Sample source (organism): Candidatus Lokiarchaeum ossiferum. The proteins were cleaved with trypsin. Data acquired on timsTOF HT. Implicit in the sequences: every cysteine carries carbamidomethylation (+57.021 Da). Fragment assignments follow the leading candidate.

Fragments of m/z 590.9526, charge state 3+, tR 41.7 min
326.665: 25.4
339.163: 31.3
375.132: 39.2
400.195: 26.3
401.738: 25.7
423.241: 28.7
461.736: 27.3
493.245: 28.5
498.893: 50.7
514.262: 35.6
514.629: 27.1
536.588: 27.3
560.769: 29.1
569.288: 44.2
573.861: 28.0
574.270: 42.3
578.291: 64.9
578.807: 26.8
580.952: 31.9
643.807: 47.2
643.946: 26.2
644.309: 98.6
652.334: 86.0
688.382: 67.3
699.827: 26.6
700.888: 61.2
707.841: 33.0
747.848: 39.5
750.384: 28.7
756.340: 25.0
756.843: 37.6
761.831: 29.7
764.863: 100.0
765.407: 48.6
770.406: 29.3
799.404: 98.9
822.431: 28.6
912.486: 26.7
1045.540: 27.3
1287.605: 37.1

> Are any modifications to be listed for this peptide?
Yes. Mods: oxidation on M12.

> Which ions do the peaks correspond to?
652.33 y5+, 799.40 y6+ +F, 912.49 y7+ +L, 514.26 y8++ +D, 578.29 y9++ +Q, 643.81 y10++ +M, 707.84 y11++ +Q, 764.86 y12++ +N, 569.29 y9-H2O++, 375.13 int(MQD)

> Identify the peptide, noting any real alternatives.
ELNQMQDLFTEM(ox)KK
Confidence: confident

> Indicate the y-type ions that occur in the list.
y5, y6, y7, y8, y9, y10, y11 and y12.

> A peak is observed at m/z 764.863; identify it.
m/z 764.863 is identified as y12++, representing the last 12 residues (NQMQDLFTEMKK), charge 2+.